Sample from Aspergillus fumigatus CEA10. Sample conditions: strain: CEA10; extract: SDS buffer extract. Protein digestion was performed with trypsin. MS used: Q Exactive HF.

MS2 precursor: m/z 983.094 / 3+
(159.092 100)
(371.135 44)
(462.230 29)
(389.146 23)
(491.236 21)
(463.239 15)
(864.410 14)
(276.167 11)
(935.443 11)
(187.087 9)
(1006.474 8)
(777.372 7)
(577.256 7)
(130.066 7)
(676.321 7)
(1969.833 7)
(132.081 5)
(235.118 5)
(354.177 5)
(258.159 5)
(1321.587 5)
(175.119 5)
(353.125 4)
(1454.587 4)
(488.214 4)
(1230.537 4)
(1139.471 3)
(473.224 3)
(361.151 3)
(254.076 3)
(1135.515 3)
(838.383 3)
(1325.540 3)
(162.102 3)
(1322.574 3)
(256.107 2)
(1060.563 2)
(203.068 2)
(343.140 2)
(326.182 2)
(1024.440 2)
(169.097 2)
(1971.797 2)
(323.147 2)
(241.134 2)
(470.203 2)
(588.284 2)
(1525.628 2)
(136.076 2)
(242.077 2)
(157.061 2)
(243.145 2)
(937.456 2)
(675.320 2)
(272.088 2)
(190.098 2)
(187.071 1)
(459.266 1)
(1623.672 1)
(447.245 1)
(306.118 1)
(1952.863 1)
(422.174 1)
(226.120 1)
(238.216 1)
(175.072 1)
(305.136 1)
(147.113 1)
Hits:
  DSWVPAGQHPSYGEDGEEAASTVDGETR [near certain]
PTMs: none | Elemental formula: C123H179N35O50 | Calculated mass: 2946.2540 Da | Intensity explained: 76% | Protein: Eisosome core component (PIL1, A0A229XT98) | Residues: 306-333 | Observed mass: 2946.260 Da | Order not shown by the fragments: D1-S2, P5-H9, P10-D15, G16-E17, G25-E26
Peak identities:
ion	m/z
y_1	175.12
y_2	276.17
y_4	462.23
y_5	577.26
y_6	676.32
y_7	777.37
y_8	864.41
y_9	935.44
y_10	1006.47
y_11	1135.52
y_13	1321.59
y_19	1969.83
y_24^2	1230.54
b_2	203.07
b_3	389.15
b_4	488.21
y_2-H2O	258.16
b_3-H2O	371.14
b_4-H2O	470.20
a_2	175.07
a_3	361.15
PA internal	169.10
GE internal	187.07
PAG internal	226.12
HP internal	235.12
GQH internal	323.15
PAGQ internal	354.18
PAGQH internal	491.24
PAGQHP internal	588.28
Imm-Y	136.08
Imm-W	159.09